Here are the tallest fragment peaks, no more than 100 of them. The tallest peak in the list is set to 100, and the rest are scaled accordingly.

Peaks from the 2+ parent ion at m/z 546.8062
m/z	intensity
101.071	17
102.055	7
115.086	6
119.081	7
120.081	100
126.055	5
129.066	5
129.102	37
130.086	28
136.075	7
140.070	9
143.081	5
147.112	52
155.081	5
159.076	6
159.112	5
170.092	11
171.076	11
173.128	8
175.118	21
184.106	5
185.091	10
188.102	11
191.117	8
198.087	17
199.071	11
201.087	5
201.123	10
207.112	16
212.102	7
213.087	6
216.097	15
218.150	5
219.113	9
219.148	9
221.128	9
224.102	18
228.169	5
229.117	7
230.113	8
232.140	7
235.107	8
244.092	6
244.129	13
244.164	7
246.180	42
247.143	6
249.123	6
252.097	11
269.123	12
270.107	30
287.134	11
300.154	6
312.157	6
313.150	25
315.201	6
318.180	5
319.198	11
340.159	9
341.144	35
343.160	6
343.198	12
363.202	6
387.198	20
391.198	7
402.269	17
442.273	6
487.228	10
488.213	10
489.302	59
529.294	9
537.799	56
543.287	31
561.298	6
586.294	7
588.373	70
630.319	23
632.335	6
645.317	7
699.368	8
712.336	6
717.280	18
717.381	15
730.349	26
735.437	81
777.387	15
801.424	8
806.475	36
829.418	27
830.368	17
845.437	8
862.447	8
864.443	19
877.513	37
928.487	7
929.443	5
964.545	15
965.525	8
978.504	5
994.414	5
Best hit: QSAAFVSGVVK (prob. 0.99)
Mods: none; Elemental formula: C49H81N13O15; Calculated monoisotopic mass: 1091.5975 Da; Mass error: +0.3 ppm; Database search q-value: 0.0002; From protein: DNA topoisomerase 4 subunit B (parE, Q9KPD9); Protein positions: 341-351; Taxon: Vibrio cholerae; Observed mass: 1091.598 Da; Order not shown by the fragments: G8-V9
Matched peaks:
- y1, 147.112
- y2, 246.180
- y4, 402.269
- y5, 489.302
- y6, 588.373
- y7, 735.437
- y8, 806.475
- y9, 877.513
- y10, 964.545
- b2, 216.097
- b3, 287.134
- y1-H2O, 129.102
- y1-NH3, 130.086
- y2-H2O, 228.169
- b2-H2O, 198.087
- b2-NH3, 199.071
- b3-H2O, 269.123
- b3-NH3, 270.107
- b4-H2O, 340.159
- b4-NH3, 341.144
- b5-H2O, 487.228
- b5-NH3, 488.213
- b6-H2O, 586.294
- b8-H2O, 730.349
- b9-H2O, 829.418
- b10-H2O, 928.487
- a1, 101.071
- a2, 188.102
- p-H2O²⁺, 537.799
- internal-AA-CO, 115.086
- internal-AA, 143.081
- internal-SA, 159.076
- internal-AF-CO, 191.117
- internal-SAA-H2O, 212.102
- internal-AF, 219.113
- internal-FV-CO, 219.148
- internal-SAA, 230.113
- internal-VSG, 244.129
- internal-FV, 247.143
- internal-AFV, 318.180
- internal-VSGV, 343.198
- internal-FVSG, 391.198
- Imm-F, 120.081

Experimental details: The sample comes from Vibrio cholerae O1 biovar El Tor str. N16961. The proteins were cleaved with trypsin. The measurements used Q Exactive Plus as the mass spectrometer and HCD for fragmentation.